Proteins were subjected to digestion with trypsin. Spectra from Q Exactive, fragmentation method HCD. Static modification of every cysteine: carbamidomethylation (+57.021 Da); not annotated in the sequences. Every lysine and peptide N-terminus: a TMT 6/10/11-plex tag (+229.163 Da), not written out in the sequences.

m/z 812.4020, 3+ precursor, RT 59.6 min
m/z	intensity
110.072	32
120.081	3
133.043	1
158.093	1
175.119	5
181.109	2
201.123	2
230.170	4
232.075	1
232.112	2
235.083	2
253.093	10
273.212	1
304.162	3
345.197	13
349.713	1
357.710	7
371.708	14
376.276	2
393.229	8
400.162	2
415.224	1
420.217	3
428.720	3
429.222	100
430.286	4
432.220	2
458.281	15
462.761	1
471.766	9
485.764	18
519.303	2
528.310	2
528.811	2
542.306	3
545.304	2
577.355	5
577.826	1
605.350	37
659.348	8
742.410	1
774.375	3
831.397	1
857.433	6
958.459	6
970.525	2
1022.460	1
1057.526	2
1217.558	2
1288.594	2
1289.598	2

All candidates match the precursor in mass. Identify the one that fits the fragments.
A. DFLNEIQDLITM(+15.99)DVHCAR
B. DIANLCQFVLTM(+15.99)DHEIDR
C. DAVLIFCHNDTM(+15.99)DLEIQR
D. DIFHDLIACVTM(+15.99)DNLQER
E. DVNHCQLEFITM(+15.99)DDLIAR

DIFHDLIACVTM(+15.99)DNLQER, option D. Matches among the b and y ions: 3 for A, 3 for B, 3 for C, 18 for D and 2 for E.

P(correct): 99%
Peak annotations:
- 110.072: imm(H)
- 120.081: imm(F)
- 133.043: imm(C(cam))
- 158.093: y1-NH3+
- 175.119: y1+
- 201.123: VT internal
- 230.170: tag ion
- 232.075: AC internal
- 253.093: HD internal
- 304.162: y2+
- 345.197: b1+
- 371.708: b4++
- 400.162: FHD internal
- 420.217: b5-H2O++
- 429.222: b5++
- 430.286: a2+
- 432.220: y3+
- 458.281: b2+
- 485.764: b6++
- 542.306: b7++
- 545.304: y4+
- 577.355: a3+
- 577.826: b8++
- 605.350: b3+
- 659.348: y5+
- 742.410: b4+
- 774.375: y6+
- 857.433: b5+
- 958.459: y8-CH4SO+
- 970.525: b6+
- 1022.460: y8+
- 1057.526: b16-H2O++
- 1217.558: y10-CH4SO+
- 1288.594: y11-CH4SO+
- 1289.598: y11-CH4SO+ 13C